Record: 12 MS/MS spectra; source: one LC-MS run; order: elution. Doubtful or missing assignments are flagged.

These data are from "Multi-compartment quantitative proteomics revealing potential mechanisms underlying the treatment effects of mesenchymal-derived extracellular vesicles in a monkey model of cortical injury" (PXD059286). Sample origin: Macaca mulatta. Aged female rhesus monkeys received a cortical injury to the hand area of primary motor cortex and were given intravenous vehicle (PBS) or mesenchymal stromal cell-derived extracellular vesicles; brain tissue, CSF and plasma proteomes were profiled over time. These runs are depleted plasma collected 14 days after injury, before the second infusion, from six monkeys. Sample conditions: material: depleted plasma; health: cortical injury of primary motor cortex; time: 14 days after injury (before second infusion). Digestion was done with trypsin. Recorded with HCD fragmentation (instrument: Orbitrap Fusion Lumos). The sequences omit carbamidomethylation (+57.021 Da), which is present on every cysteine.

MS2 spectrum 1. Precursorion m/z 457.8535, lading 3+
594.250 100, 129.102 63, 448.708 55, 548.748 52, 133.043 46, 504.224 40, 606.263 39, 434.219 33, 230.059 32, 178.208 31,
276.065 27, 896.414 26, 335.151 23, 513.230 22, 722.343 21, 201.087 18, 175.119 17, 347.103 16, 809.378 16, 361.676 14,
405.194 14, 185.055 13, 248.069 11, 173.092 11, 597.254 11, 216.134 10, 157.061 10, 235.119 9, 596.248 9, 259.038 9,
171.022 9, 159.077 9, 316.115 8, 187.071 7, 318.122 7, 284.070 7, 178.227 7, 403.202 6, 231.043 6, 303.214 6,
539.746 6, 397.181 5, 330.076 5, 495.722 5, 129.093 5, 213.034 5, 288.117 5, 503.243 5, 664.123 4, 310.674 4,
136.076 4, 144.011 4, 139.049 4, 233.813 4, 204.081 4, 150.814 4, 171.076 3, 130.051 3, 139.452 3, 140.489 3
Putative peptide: CDAESSKCVCR
Assignment confidence: 99%
Chemical formula: C50H86N18O21S3
Calculated monoisotopic mass: 1370.5377 Da
Precursor neutral mass: 1370.539 Da
Stretches of unproven order: none
Annotated peaks: a1+ (133.043) | DA-CO internal (159.077) | AE-CO internal (173.092) | y1+ (175.119) | DA internal (187.071) | AE internal (201.087) | SK internal (216.134) | a2+ (248.069) | b2+ (276.065) | AES internal (288.117) | DAE internal (316.115) | y2-NH3+ (318.122) | y2+ (335.151) | b3+ (347.103) | y5++ (361.676) | y6++ (405.194) | y3+ (434.219) | y7++ (448.708) | y8-H2O++ (504.224) | y8++ (513.230) | y9-H2O++ (539.746) | y9++ (548.748) | y4+ (594.250) | y10-H2O++ (597.254) | y10++ (606.263) | y5+ (722.343) | y6+ (809.378) | y7+ (896.414)

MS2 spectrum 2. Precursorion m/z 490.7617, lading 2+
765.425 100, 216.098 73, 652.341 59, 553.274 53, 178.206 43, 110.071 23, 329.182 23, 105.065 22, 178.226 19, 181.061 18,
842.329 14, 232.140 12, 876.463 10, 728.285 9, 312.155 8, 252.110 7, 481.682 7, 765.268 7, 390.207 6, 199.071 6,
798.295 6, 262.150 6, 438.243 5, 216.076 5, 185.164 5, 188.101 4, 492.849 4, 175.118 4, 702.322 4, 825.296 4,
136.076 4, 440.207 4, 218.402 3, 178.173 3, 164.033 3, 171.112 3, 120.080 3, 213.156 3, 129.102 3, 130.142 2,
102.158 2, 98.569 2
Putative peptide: SQLVYQSR
Assignment confidence: 99%
Chemical formula: C42H69N13O14
Calculated monoisotopic mass: 979.5087 Da
Precursor neutral mass: 979.509 Da
Stretches of unproven order: S1-Q2
Annotated peaks: imm Y (136.076) | y1+ (175.118) | a2+ (188.101) | b2-NH3+ (199.071) | b2+ (216.098) | y2+ (262.150) | b3-NH3+ (312.155) | b3+ (329.182) | y3+ (390.207) | y7-H2O++ (438.243) | y4+ (553.274) | y5+ (652.341) | y6+ (765.425) | y7-NH3+ (876.463)

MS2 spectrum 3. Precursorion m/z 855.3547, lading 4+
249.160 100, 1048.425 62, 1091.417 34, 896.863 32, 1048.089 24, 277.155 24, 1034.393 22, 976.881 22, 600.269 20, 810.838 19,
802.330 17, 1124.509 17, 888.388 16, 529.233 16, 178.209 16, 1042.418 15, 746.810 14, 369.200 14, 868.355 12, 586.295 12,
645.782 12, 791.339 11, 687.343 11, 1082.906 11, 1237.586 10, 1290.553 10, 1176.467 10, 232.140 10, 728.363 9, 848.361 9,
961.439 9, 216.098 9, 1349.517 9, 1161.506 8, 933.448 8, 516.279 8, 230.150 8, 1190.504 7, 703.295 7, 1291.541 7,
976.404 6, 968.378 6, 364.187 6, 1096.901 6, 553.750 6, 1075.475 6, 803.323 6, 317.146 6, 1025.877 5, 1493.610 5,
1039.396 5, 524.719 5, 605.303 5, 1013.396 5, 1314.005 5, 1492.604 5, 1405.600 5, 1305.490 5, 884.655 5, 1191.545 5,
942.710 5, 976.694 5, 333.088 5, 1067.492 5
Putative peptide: YISQTKACDGINDCGDQSDELCCKACHGR
Assignment confidence: 99%
Chemical formula: C133H212N44O52S5
Calculated monoisotopic mass: 3417.3901 Da
Precursor neutral mass: 3417.390 Da
Stretches of unproven order: Y1-I2, C8-D9, G28-R29
Annotated peaks: SQ internal (216.098) | TK internal (230.150) | y2+ (232.140) | a2+ (249.160) | b2+ (277.155) | SQT internal (317.146) | CDG internal (333.088) | b3+ (364.187) | y3+ (369.200) | y8++ (524.719) | y4+ (529.233) | b10-H2O++ (553.750) | y5+ (600.269) | y10++ (645.782) | y11++ (703.295) | y6+ (728.363) | y12++ (746.810) | y13-NH3++ (802.330) | y13++ (810.838) | y14++ (868.355) | y7+ (888.388) | y15++ (896.863) | y24+++ (942.710) | y16-NH3++ (968.378) | y25+++ (976.404) | y16++ (976.881) | y17-NH3++ (1025.877) | y17++ (1034.393) | y27+++ (1048.089) | y8+ (1048.425) | b9+ (1067.492) | y18-NH3++ (1082.906) | y18++ (1091.417) | b10+ (1124.509) | y9+ (1161.506) | y20++ (1176.467) | b11+ (1237.586) | y10+ (1290.553) | y22-NH3++ (1305.490) | y22++ (1314.005) | y23++ (1349.517) | y12+ (1492.604) | y12+ 13C (1493.610)

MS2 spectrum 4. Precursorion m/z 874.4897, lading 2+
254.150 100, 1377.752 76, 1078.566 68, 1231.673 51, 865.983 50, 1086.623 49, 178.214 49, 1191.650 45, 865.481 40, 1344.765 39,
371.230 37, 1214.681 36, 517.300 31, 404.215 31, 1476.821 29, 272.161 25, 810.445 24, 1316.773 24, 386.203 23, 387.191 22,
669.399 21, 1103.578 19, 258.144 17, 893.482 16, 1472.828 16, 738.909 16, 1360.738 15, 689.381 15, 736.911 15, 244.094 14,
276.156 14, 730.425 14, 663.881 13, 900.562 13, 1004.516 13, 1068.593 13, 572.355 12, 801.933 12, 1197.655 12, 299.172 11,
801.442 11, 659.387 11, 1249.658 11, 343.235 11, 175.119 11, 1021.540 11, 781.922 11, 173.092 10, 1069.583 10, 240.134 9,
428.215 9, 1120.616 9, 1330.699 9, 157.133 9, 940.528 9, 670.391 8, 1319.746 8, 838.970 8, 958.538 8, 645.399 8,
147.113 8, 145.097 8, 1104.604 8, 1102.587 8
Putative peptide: ATVVYQGERVKIQEK
Assignment confidence: 99%
Chemical formula: C77H130N22O24
Calculated monoisotopic mass: 1746.9628 Da
Precursor neutral mass: 1746.965 Da
Stretches of unproven order: G7-E8
Annotated peaks: a2+ (145.097) | y1+ (147.113) | b2+ (173.092) | b3-H2O+ (254.150) | y2-H2O+ (258.144) | b3+ (272.161) | y2+ (276.156) | a4+ (343.235) | b4+ (371.230) | y3-H2O+ (386.203) | y3-NH3+ (387.191) | y3+ (404.215) | y4+ (517.300) | y5+ (645.399) | b12-H2O++ (663.881) | y11++ (689.381) | b13++ (736.911) | y12++ (738.909) | b14++ (801.442) | y14++ (838.970) | p-H2O++ (865.481) | p-NH3++ (865.983) | y7+ (900.562) | b9+ (1004.516) | y9+ (1086.623) | b10+ (1103.578) | y10-NH3+ (1197.655) | y10+ (1214.681) | b11+ (1231.673) | a12+ (1316.773) | b12+ (1344.765) | y11-NH3+ (1360.738) | y11+ (1377.752) | b13+ (1472.828) | y12+ (1476.821)
Likely co-fragmented peptide: AINEKLGQYASPTAKR (2+), giving y1+ (175.119) | b3+ (299.172) | b4+ (428.215) | y5+ (572.355) | y6+ (659.387) | b6+ (669.399) | y7+ (730.425) | y8+ (893.482) | y9+ (1021.540) | y10+ (1078.566) | y11+ (1191.650) | y12+ (1319.746)

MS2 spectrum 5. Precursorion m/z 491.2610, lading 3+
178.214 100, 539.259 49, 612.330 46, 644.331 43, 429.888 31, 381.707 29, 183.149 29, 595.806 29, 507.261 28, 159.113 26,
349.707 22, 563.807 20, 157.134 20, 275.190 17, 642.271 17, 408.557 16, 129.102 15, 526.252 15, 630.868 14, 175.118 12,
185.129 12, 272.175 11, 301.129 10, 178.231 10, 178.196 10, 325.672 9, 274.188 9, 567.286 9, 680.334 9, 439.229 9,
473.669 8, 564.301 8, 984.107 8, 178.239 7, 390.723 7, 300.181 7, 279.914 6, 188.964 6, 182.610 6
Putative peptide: LAPLAEDM(ox)RGNLR
Assignment confidence: 99%
Chemical formula: C61H106N20O20S
Calculated monoisotopic mass: 1470.7613 Da
Precursor neutral mass: 1470.761 Da
Stretches of unproven order: L1-A2, A5-D7, M8-R9, G10-L12
Annotated peaks: a2+ (157.134) | y1+ (175.118) | b2+ (185.129) | y6-CH4SO++ (349.707) | y6++ (381.707) | y11+++ (429.888) | b9++ (507.261) | PLAED internal (526.252) | y9++ (539.259) | y10-CH4SO++ (563.807) | y10++ (595.806) | y11-CH4SO++ (612.330) | y11++ (644.331)

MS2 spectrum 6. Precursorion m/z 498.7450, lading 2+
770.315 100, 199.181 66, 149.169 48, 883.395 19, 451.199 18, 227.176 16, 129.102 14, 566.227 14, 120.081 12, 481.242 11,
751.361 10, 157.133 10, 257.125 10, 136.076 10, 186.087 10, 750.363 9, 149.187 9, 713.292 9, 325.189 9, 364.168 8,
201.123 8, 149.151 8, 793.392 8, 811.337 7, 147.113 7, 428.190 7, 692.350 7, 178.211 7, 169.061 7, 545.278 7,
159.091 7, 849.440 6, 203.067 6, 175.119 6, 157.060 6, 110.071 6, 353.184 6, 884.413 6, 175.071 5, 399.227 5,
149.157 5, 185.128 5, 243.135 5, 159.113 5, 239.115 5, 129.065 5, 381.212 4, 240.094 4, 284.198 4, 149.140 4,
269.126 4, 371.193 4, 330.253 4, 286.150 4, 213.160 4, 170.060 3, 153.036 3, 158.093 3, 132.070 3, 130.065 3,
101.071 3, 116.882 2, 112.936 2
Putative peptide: LLGFDSCGK
Assignment confidence: 99%
Chemical formula: C43H69N11O14S
Calculated monoisotopic mass: 995.4746 Da
Precursor neutral mass: 995.475 Da
Stretches of unproven order: C7-G8
Annotated peaks: imm F (120.081) | y1-H2O+ (129.102) | y1+ (147.113) | DS-CO internal (175.071) | a2+ (199.181) | DS internal (203.067) | b2+ (227.176) | b3+ (284.198) | y3+ (364.168) | y4+ (451.199) | y5+ (566.227) | y6+ (713.292) | y7+ (770.315) | y8+ (883.395)

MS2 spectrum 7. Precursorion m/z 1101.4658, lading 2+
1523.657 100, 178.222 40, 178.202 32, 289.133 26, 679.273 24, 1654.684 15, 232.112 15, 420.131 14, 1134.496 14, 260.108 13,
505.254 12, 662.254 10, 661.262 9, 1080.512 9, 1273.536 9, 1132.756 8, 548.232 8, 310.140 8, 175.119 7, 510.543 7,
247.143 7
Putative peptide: CVCKMPYECGPSLDVCAR
Assignment confidence: 90%
Chemical formula: C89H144N26O29S5
Calculated monoisotopic mass: 2200.9196 Da
Precursor neutral mass: 2200.917 Da
Stretches of unproven order: C1-V2, P6-E8, C9-D14, V15-A17
Annotated peaks: y1+ (175.119) | a2+ (232.112) | b2+ (260.108) | CK internal (289.133) | b3+ (420.131) | y4+ (505.254) | b4+ (548.232) | b5-H2O+ (661.262) | b5-NH3+ (662.254) | b5+ (679.273) | y10+ (1134.496) | y13+ (1523.657) | y14+ (1654.684)

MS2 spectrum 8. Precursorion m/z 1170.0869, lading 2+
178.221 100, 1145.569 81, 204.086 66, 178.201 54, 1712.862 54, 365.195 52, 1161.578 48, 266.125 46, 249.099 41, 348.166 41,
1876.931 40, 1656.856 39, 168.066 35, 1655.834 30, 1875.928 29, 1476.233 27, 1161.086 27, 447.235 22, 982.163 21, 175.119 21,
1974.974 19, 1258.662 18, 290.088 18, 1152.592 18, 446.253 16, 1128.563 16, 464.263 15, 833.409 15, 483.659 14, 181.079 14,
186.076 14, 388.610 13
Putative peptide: QHVVYGPWNLPQSGYSHLTR
Assignment confidence: 90%
Chemical formula: C107H155N31O29
Calculated monoisotopic mass: 2338.1607 Da
Precursor neutral mass: 2338.159 Da
Stretches of unproven order: Q1-H2, P7-N9, P11-T19
Annotated peaks: y1+ (175.119) | b2-NH3+ (249.099) | b2+ (266.125) | b3-NH3+ (348.166) | b3+ (365.195) | b4-H2O+ (446.253) | b4-NH3+ (447.235) | b4+ (464.263) | y10-NH3+ (1128.563) | y10+ (1145.569) | p-H2O++ (1161.086) | p-NH3++ (1161.578) | y11+ (1258.662) | y14+ (1655.834) | y15+ (1712.862) | y16+ (1875.928) | y16+ 13C (1876.931) | y17+ (1974.974)

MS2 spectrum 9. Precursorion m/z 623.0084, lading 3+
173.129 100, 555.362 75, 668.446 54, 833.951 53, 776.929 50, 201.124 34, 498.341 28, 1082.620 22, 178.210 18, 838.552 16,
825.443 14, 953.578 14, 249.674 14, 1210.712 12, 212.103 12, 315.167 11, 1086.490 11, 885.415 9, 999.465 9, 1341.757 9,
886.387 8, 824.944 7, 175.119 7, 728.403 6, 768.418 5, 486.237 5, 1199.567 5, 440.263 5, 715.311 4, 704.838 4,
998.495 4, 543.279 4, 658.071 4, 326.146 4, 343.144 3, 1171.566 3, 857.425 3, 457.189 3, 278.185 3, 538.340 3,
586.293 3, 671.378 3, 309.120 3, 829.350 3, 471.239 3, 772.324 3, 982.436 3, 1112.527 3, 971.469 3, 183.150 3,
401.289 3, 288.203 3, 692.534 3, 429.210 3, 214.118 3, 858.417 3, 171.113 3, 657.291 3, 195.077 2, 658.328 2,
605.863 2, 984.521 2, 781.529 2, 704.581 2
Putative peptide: TVNPNMKEDGILGPIIR
Assignment confidence: 99%
Chemical formula: C81H139N23O25S
Calculated monoisotopic mass: 1866.0033 Da
Precursor neutral mass: 1866.003 Da
Stretches of unproven order: T1-V2
Annotated peaks: GI internal (171.113) | a2+ (173.129) | y1+ (175.119) | b2+ (201.124) | NP internal (212.103) | VN internal (214.118) | y4++ (249.674) | y5++ (278.185) | y2+ (288.203) | b3+ (315.167) | NPN internal (326.146) | PNM internal (343.144) | y3+ (401.289) | NPNM internal (457.189) | PNMK internal (471.239) | y4+ (498.341) | y5-NH3+ (538.340) | y5+ (555.362) | y11++ (605.863) | y6+ (668.446) | y12++ (671.378) | PNMKED internal (715.311) | y13++ (728.403) | y14-NH3++ (768.418) | y14++ (776.929) | y7+ (781.529) | y15-H2O++ (824.944) | y15-NH3++ (825.443) | y15++ (833.951) | y8+ (838.552) | y9+ (953.578) | y10+ (1082.620) | b10+ (1086.490) | b11+ (1199.567) | y11+ (1210.712) | y12+ (1341.757)

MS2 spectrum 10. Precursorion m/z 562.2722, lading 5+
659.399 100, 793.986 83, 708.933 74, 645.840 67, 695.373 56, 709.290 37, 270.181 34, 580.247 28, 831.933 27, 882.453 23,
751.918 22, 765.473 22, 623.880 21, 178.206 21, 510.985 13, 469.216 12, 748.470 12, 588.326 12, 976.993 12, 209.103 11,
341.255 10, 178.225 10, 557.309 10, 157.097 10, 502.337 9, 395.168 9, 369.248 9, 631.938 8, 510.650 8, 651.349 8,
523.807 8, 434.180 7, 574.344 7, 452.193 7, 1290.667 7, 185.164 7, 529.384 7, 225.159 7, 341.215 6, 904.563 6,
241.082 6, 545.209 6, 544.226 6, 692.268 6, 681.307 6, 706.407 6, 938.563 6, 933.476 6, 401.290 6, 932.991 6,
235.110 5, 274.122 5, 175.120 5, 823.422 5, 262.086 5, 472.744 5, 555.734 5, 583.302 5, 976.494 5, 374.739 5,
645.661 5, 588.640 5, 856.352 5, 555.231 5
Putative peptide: AHGEGQEFSTTCLVDEEEMKKLLR
Assignment confidence: 99%
Chemical formula: C118H191N33O42S2
Calculated monoisotopic mass: 2806.3266 Da
Precursor neutral mass: 2806.325 Da
Stretches of unproven order: A1-H2, G3-E4, E17-K20
Annotated peaks: y1+ (175.120) | b2+ (209.103) | b4+ (395.168) | y3+ (401.290) | b5-H2O+ (434.180) | b5+ (452.193) | y8++ (523.807) | y4+ (529.384) | b6+ (580.247) | y9++ (588.326) | y14+++ (588.640) | y10++ (645.840) | b7-NH3+ (692.268) | y11++ (695.373) | b7+ (709.290) | y12++ (751.918) | y13-NH3++ (823.422) | y13++ (831.933) | b8+ (856.352) | y14++ (882.453) | y15++ (932.991) | y16++ (976.494) | y16++ 13C (976.993) | y10+ (1290.667)
Likely co-fragmented peptide: VGLVAVDKGVFVLNKK (3+), giving b2+ (157.097) | b3+ (270.181) | b4+ (369.248) | y4+ (502.337) | y6+ (748.470) | y8+ (904.563) | b10+ (938.563)

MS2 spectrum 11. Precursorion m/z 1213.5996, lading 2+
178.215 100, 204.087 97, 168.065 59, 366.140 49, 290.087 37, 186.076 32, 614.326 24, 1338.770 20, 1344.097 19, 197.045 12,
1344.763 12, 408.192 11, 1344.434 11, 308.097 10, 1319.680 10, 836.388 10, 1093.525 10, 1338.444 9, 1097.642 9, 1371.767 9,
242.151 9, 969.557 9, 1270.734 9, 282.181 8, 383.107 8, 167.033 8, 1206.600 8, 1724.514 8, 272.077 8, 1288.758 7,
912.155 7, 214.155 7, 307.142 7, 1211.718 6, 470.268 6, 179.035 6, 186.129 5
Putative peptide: VSLLCQENYLIKEGEEITCK
Assignment confidence: 90%
Chemical formula: C104H172N26O36S2
Calculated monoisotopic mass: 2425.1869 Da
Precursor neutral mass: 2425.185 Da
Stretches of unproven order: V1-Y9, K12-E13, G14-I17, C19-K20
Annotated peaks: b3-H2O+ (282.181) | y2+ (307.142) | y3+ (408.192) | y7+ (836.388) | y9+ (1093.525) | y10+ (1206.600) | y11+ (1319.680)

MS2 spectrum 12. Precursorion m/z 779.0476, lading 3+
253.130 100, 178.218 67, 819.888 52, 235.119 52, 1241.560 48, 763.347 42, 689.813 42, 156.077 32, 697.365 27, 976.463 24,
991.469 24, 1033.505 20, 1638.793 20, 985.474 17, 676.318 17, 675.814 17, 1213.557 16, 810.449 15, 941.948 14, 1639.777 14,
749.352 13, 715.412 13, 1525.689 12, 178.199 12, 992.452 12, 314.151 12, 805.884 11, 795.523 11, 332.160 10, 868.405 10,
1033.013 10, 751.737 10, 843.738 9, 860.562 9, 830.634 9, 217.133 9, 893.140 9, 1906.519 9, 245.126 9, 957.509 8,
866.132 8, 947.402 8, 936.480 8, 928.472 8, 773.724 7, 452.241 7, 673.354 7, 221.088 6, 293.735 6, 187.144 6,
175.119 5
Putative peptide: LGSQQDQEEPEVQGLPDPGRR
Assignment confidence: 60%
Runners-up: another sequence or form, 40%
Precursor neutral mass: 2334.121 Da
Annotated peaks: y1+ (175.119) | y6+ (697.365) | y7+ (810.449) | b14+ (1525.689) | b15+ (1638.793)